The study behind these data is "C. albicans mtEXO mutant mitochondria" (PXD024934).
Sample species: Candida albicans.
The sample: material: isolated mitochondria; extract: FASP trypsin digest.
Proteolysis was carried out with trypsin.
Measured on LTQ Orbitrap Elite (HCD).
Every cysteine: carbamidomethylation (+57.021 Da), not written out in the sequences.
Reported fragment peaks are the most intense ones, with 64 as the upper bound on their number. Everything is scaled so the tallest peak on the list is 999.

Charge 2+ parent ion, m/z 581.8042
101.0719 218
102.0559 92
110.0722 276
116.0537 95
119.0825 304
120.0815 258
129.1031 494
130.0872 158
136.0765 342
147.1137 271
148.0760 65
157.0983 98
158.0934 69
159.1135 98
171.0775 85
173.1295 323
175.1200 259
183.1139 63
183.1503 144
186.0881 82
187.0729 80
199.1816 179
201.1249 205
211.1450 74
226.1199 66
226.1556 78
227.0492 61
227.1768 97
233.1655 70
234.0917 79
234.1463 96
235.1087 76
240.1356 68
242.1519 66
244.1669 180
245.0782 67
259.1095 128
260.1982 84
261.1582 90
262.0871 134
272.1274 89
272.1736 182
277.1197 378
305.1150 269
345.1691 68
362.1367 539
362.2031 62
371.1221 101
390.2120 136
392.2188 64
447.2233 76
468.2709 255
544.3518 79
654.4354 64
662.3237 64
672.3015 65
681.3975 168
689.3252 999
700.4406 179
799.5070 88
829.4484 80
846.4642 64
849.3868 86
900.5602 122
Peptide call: ISIDGDAVTGSK, 0.85
Chemical formula: C48H83N13O20
Calculated monoisotopic mass: 1161.5877 Da
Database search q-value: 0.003
Source protein: Uncharacterized protein (CAALFM_C104700CA, A0A1D8PDD4)
Location: 518-529
Residues the ladder does not order: I1-S2, I3-V8, T9-G10
Peak identities:
129.1031	y1-H2O
130.0872	y1-NH3
147.1137	y1
173.1295	a2
183.1139	b2-H2O
201.1249	b2
234.1463	y2
392.2188	y4